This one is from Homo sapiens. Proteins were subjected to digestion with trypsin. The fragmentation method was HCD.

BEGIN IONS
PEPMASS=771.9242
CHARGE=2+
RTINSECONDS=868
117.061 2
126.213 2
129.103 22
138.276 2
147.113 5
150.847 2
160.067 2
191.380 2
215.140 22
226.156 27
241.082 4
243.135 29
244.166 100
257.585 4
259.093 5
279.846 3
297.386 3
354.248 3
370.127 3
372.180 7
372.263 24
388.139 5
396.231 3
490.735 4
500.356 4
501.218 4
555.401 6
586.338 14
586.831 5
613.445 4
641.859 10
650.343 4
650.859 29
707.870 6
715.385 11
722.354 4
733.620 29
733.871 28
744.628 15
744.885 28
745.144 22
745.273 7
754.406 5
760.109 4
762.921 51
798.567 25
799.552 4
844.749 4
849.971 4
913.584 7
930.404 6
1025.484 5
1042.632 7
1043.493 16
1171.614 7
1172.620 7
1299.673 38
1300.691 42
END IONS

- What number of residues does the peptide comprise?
  The peptide has 13 residues.

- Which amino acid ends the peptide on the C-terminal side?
  The residue is lysine (K).

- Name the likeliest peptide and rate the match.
  #1 LEEEEDGKLKKPK, 99%

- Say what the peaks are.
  {"129.103": "y1-18", "147.113": "y1", "215.140": "a2", "226.156": "y2-18", "241.082": "int(EE-18)", "243.135": "b2", "244.166": "y2", "259.093": "int(EE)", "354.248": "y3-18", "370.127": "int(EEE-18)", "372.180": "b3", "372.263": "y3", "388.139": "int(EEE)", "500.356": "y4", "501.218": "b4", "586.338": "y10^2", "613.445": "y5", "641.859": "y11-18^2", "650.343": "b11^2", "650.859": "y11^2", "715.385": "y12^2", "762.921": "prec-18^2", "798.567": "y7", "913.584": "y8", "930.404": "b8", "1025.484": "b9-18", "1042.632": "y9", "1043.493": "b9", "1299.673": "b11", "1300.691": "y11"}

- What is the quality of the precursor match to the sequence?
  Since the calculated m/z is 771.9223, the error works out to +2.4 ppm.

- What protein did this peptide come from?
  DNA topoisomerase 1 (TOP1, P11387), residues 165 to 177.

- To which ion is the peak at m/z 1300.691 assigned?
  m/z 1300.691 = y11; the last 11 residues (EEEDGKLKKPK), charge 1+.